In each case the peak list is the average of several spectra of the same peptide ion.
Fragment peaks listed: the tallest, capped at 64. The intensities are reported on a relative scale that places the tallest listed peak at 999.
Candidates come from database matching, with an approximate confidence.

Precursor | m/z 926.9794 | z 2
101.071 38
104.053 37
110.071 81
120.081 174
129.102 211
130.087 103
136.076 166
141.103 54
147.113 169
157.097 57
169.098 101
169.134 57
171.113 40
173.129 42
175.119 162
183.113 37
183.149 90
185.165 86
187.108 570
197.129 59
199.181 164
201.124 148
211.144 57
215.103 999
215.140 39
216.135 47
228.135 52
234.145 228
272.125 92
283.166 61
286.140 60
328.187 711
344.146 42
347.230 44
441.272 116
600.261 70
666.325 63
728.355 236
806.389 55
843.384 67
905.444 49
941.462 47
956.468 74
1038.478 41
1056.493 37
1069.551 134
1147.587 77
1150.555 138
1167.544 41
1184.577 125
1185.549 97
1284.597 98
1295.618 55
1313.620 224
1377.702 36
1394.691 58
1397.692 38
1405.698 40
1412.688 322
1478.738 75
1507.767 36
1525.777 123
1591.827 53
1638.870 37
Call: DVLIVEDIIDSGNTLSK, carrying a sodium ion in place of a proton (+21.982 Da) at an undetermined site
Assignment confidence: 99%
Protein: Hypoxanthine phosphoribosyltransferase (hpt, P0A9M2)
Taxon: Escherichia coli
Fragment matches: {"y1": 147.11, "y2": 234.15, "y3": 347.23, "y8": 843.38, "y9": 956.47, "y10": 1069.55, "y11": 1184.58, "y12": 1313.62, "y13": 1412.69, "y14": 1525.78, "y15": 1638.87, "b2": 215.10, "b3": 328.19, "b4": 441.27, "b10": 1147.59, "y1-H2O": 129.10, "y1-NH3": 130.09, "y2-H2O": 216.14, "y11-NH3": 1167.54, "y12-H2O": 1295.62, "y13-H2O": 1394.69, "y14-H2O": 1507.77, "a2": 187.11, "int. LS-CO": 173.13, "int. LS-H2O": 183.11, "int. TL-H2O": 197.13, "int. LS": 201.12, "int. TL": 215.14, "int. VED": 344.15}

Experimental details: Sample: Escherichia coli. Peptide fragmentation: HCD.